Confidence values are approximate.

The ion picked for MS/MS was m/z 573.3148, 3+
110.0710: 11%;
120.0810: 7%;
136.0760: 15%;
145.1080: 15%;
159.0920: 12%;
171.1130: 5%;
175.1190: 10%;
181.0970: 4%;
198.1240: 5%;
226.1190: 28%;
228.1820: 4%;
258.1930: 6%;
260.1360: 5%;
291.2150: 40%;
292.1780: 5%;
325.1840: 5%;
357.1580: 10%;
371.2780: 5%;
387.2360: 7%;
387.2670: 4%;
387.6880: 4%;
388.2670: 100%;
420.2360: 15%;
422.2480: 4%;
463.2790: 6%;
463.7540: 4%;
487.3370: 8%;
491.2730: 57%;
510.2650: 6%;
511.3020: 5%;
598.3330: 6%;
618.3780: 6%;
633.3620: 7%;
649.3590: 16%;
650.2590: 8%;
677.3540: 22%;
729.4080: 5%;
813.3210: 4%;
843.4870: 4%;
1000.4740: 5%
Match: [iTRAQ4plex]-FQAWPTPQMVPK[iTRAQ4plex]
Confidence in the match: 99%
Modified residues: an iTRAQ 4-plex tag on the N-terminus and an iTRAQ 4-plex tag on K12; Monoisotopic mass: 1716.9265 Da; Matched intensity: 73%; Cleavages seen: 9 of 11; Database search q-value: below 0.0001; From protein: Stabilizer of axonemal microtubules 1 (Saxo1, B1AXP3); Position in protein: 280-291; Organism: Mus musculus; Precursor neutral mass: 1716.923 Da; Order not shown by the fragments: P5-T6, P7-Q8
Identified fragments: 120.0810 is imm. F, 145.1080 is tag ion, 159.0920 is imm. W, 198.1240 is internal PQ-CO, 226.1190 is internal PQ, 291.2150 is y_1, 292.1780 is b_1, 357.1580 is internal PQM, 388.2670 is y_2, 420.2360 is b_2, 422.2480 is y_6 2+, 463.2790 is a_3, 487.3370 is y_3, 491.2730 is b_3, 618.3780 is y_4, 649.3590 is a_4, 677.3540 is b_4, 729.4080 is y_5-NH3, 843.4870 is y_6

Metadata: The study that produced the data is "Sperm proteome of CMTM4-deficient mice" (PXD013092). Organism(s): Mus musculus. Recorded for this sample: material: sperm; itraq mix: Cmtm4 knockout and wild type. The peptides result from digestion with trypsin. Measured on Q Exactive.